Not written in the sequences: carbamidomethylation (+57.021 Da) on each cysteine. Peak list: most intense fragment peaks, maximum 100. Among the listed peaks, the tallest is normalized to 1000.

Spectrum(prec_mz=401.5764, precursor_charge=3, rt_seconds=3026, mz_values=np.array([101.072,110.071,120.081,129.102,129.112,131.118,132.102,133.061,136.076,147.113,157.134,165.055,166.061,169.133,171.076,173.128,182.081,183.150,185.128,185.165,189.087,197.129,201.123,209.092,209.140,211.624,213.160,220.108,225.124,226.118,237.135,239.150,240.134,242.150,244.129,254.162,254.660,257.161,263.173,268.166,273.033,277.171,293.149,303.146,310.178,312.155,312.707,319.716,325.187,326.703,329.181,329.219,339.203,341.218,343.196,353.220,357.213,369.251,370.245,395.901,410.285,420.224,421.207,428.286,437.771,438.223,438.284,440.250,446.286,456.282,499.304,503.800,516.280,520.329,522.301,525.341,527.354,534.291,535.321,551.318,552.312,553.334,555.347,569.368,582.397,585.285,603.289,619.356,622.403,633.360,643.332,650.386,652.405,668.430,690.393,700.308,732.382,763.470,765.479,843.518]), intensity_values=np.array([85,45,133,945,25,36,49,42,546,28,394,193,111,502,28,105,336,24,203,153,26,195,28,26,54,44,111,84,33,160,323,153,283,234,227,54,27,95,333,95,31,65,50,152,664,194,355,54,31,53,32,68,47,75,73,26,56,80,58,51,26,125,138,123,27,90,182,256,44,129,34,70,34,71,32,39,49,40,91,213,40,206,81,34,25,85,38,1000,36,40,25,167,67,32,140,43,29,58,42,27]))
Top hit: PVDKIVLQKY 99%
Theoretical neutral mass: 1201.7071 Da
Intensity explained: 38%
Backbone bonds with an ion: 8 of 9
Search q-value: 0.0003
From protein: Heterogeneous nuclear ribonucleoproteins A2/B1 (HNRNPA2B1, P22626)
Residues: 165-174
Precursor neutral mass: 1201.707 Da
Order taken from the database: P1-V2
Peak identities: immonium Q (101.072), immonium Y (136.076), a2 (169.133), y1 (182.081), b2 (197.129), b4-H2O²⁺ (211.624), b5-H2O²⁺ (268.166), b5²⁺ (277.171), y2-NH3 (293.149), y2 (310.178), b3 (312.155), b6²⁺ (326.703), int. VLQ (341.218), int. VDK (343.196), int. DKI (357.213), int. LQK (370.245), p-NH3³⁺ (395.901), y3-H2O (420.224), y3-NH3 (421.207), y7-NH3²⁺ (437.771), b4 (440.250), y7²⁺ (446.286), int. VDKI (456.282), y8²⁺ (503.800), a5 (525.341), y4-NH3 (534.291), b5-H2O (535.321), y4 (551.318), b5 (553.334), y5-NH3 (633.360), y5 (650.386), b6 (652.405), y6 (763.470), b7 (765.479)

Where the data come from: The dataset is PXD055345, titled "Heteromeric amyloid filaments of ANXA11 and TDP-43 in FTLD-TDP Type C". Organism(s): Homo sapiens. Proteins were subjected to digestion with chymotrypsin. Mass spectrometer: Q Exactive Plus. Fragmentation method: HCD.